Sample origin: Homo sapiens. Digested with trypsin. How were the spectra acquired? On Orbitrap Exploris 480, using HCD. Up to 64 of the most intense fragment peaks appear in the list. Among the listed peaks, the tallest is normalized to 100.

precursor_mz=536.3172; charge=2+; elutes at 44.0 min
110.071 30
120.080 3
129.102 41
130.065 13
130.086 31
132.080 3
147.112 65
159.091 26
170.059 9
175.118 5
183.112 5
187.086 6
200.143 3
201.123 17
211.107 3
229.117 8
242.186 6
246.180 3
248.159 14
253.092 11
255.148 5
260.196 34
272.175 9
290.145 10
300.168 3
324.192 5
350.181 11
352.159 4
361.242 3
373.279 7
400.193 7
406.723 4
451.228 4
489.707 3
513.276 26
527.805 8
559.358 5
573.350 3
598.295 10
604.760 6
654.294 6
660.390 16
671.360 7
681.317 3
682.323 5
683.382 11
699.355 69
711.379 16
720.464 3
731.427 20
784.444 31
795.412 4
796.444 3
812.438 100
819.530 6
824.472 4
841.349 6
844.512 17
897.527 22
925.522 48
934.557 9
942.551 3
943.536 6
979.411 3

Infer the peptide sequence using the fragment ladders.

The precursor ion (m/z 536.3172, charge 2+) has a neutral mass of 1070.620 Da.

From the C-terminus, the y series, with water plus one proton (19.018) as its origin:
y1 147.112: +128.094 = K
y2 248.159: +101.047 = T
y3 361.242: +113.083 = L/I
y? 720.464: +359.222 = an open gap
y? 819.530: +99.066 = V
y? 934.557: +115.027 = D
The gap from the last y ion to the whole peptide (MH+) is 137.07, which corresponds to H

b series, read from the N-terminus, starting from a proton (1.007):
b2 253.092: +252.085 = a gap that may be D + H (this step gives no order)
b3 352.159: +99.067 = V
b4 451.228: +99.069 = V
b5 598.295: +147.067 = F
b6 711.379: +113.084 = L/I
From the last b ion to the whole peptide (MH+ - H2O): 342.24 = an open gap

Peptide match HDVVFLITK; calc. mass 1070.612 Da. Caveat: nothing in these steps tells L from I.

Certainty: 0.90
Annotated peaks: 147.112 = y1+; 248.159 = y2+; 361.242 = y3+; 720.464 = y6+; 819.530 = y7+; 934.557 = y8+; 253.092 = b2+; 352.159 = b3+; 451.228 = b4+; 598.295 = b5+; 711.379 = b6+; 129.102 = y1-H2O+; 130.086 = y1-NH3+; 683.382 = a6+; 110.071 = immonium H; 120.080 = immonium F
Likely also present: RNEIWLLK (2+), giving 260.196 = y2+; 373.279 = y3+; 400.193 = b3+; 513.276 = b4+; 559.358 = y4+; 699.355 = b5+; 812.438 = b6+; 925.522 = b7+